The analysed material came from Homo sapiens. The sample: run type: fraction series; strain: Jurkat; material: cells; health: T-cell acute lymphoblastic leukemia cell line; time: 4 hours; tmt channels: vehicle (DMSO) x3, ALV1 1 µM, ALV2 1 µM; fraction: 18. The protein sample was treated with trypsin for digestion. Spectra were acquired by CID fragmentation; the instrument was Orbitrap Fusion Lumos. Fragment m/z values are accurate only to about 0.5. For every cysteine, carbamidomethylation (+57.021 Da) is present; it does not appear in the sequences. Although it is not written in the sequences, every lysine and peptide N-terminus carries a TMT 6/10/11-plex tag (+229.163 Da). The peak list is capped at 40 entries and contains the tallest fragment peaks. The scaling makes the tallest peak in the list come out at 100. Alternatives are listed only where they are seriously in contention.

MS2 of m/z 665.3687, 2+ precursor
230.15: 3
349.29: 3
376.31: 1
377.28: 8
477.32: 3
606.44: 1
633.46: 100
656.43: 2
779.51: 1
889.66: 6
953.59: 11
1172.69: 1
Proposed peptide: FPGEFM[Oxidation]K
Estimated probability: 90%
Modified residues: oxidation on M6
Elemental formula: C57[13C]8H98N10[15N]2O15S
Monoisotopic mass: 1328.7204 Da
Precursor error: +1.8 ppm
Matched intensity: 20%
From protein: FACT complex subunit SPT16 (SUPT16H, Q9Y5B9)
Taxon: Homo sapiens
Measured neutral mass: 1328.723 Da
Residues the ladder does not order: P2-M6
Assignments: 376.31 (y_1), 953.59 (y_6), 477.32 (y_6++), 377.28 (b_1), 349.29 (a_1), 656.43 (parent-H2O++)